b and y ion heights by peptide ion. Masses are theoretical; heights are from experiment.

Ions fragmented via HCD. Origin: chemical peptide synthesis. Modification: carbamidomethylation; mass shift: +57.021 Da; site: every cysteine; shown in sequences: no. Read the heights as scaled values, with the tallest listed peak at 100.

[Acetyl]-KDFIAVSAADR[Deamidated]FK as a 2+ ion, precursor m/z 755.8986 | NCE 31
<pre>
965.51; 100 y9
433.21; 71 b3
795.40; 66 y7
286.14; 65 b2
171.11; 44 b1
546.29; 40 b4
894.47; 38 y8
1078.59; 36 y10
294.18; 31 y2
147.11; 18 y1
1340.68; 16 y12
617.33; 15 b5
637.33; 10 y5
708.37; 9 y6
451.27; 7 y3
716.40; 7 b6
566.29; 6 y4
</pre>

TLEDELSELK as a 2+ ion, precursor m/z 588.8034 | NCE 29
<pre>
962.47; 100 y8
215.14; 39 b2
833.43; 31 y7
589.36; 9 y5
476.27; 8 y4
718.40; 8 y6
260.20; 5 y2
1075.55; 5 y9
344.18; 4 b3
538.28; 4 y9++
147.11; 3 y1
389.24; 3 y3
459.21; 1 b4
</pre>

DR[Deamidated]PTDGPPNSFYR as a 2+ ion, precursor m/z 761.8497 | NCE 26
<pre>
625.79; 100 y11++
1250.58; 32 y11
273.12; 18 b2
937.45; 14 y8
880.43; 11 y7
1052.48; 6 y9
1153.53; 3 y10
175.12; 2 y1
338.18; 2 y2
440.72; 2 y7++
783.38; 2 y6
485.25; 1 y3
572.28; 1 y4
586.25; 1 b5
643.27; 1 b6
</pre>

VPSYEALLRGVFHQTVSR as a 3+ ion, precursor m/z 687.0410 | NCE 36
<pre>
932.00; 100 y16++
888.48; 45 y15++
980.52; 35 y17++
742.43; 29 y13++
806.95; 29 y14++
590.33; 10 y5
197.13; 8 b2
175.12; 7 y1
706.91; 7 y12++
462.27; 6 y4
650.37; 6 y11++
1030.54; 6 y9
727.38; 5 y6
874.45; 5 y7
364.20; 4 y6++
284.16; 2 b3
593.83; 2 y10++
437.73; 1 y7++
</pre>